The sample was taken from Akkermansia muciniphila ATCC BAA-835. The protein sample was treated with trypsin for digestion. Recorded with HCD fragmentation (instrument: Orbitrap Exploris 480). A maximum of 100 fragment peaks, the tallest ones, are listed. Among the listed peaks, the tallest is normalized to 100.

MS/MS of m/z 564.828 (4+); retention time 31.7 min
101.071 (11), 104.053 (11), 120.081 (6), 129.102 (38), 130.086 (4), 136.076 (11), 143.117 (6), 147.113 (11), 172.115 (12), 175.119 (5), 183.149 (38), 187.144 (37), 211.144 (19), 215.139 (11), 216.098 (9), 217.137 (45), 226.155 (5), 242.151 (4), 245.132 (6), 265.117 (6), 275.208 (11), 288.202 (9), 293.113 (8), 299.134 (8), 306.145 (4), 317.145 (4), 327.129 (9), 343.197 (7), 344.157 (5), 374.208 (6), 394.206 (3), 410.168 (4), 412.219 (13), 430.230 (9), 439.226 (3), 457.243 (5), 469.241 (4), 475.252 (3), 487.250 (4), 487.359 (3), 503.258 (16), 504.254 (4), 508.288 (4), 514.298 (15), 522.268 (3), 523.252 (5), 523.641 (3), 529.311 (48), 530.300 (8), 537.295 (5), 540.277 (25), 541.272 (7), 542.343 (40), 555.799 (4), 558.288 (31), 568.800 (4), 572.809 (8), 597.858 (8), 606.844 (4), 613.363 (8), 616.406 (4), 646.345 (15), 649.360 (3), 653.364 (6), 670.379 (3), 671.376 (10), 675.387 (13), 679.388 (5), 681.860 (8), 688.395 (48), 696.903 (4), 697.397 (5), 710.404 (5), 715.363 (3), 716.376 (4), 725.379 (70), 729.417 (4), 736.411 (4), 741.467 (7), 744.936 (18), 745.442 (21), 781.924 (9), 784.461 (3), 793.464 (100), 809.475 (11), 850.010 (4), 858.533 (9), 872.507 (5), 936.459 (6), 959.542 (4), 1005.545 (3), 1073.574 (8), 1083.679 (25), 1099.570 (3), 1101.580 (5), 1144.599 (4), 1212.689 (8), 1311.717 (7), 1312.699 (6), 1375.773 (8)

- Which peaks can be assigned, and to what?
  101.07 imm. Q, 129.10 y1-H2O, 130.09 y1-NH3, 136.08 imm. Y, 147.11 y1, 183.15 internal-IP-CO, 187.14 a2, 211.14 internal-IP, 215.14 b2, 216.10 internal-QS, 226.16 internal-PK, 242.15 internal-LQ, 265.12 internal-YE-CO, 275.21 y2, 293.11 internal-YE, 343.20 b3, 344.16 internal-QSGA, 374.21 internal-PIY, 412.22 b4-H2O, 430.23 b4, 469.24 b5-H2O, 487.25 b5, 487.36 y4, 529.31 y13³⁺, 540.28 b6-H2O, 542.34 y9²⁺, 558.29 b6, 597.86 y10-H2O²⁺, 616.41 y5, 653.36 b7-H2O, 671.38 b7, 679.39 y11-H2O²⁺, 688.40 y11²⁺, 710.40 internal-PKLEEL, 744.94 y12²⁺, 745.44 y6, 784.46 y13-H2O²⁺, 793.46 y13²⁺, 850.01 y14²⁺, 858.53 y7, 1083.68 y9, 1375.77 y11

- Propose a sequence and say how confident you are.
  #1 TLQSGAIPIYEPKLEELVKK 0.99
Apparently also in the isolation window: MISAFANSMKVPELR (3+, m/z 565.30): 175.12 y1, 245.13 b2, 288.20 y2, 514.30 y4, 613.36 y5, 741.47 y6, 872.51 y7, 1073.57 y9